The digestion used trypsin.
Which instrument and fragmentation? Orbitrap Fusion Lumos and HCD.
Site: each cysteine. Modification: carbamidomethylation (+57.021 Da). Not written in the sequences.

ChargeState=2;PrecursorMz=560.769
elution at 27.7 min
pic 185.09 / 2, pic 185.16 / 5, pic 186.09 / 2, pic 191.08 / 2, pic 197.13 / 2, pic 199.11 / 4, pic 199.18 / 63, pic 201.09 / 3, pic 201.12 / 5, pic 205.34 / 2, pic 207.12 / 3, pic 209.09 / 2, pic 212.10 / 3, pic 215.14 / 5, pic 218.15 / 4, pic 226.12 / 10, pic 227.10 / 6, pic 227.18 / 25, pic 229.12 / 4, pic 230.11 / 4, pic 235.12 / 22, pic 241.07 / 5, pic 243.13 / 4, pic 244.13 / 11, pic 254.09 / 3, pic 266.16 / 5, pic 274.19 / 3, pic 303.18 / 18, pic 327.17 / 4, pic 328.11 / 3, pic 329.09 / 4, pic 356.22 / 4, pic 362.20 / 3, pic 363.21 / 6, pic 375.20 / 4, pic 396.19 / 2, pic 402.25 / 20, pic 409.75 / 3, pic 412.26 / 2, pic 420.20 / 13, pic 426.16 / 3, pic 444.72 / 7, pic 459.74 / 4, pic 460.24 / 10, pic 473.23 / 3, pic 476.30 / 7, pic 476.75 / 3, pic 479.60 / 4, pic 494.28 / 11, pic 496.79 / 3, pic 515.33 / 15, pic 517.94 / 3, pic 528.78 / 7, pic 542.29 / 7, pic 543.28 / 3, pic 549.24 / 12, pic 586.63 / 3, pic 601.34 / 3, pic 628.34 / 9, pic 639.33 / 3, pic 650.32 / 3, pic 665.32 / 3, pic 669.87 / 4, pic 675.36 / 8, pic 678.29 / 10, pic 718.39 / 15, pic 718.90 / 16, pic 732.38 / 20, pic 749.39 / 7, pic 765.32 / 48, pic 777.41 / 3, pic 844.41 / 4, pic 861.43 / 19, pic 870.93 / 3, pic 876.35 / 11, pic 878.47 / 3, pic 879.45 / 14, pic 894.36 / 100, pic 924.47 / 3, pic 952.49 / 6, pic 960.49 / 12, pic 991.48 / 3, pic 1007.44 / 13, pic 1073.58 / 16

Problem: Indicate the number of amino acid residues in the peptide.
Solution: The peptide has 10 residues.

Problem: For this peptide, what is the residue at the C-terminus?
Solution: R (arginine).

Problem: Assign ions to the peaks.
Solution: 420.20 -> y4, 549.24 -> y5, 678.29 -> y6, 765.32 -> y7, 894.36 -> y8, 1007.44 -> y9, 227.18 -> b2, 356.22 -> b3, 876.35 -> y8-H2O, 199.18 -> a2

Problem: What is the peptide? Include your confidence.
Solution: LLESEEGGMR
Match probability: 99%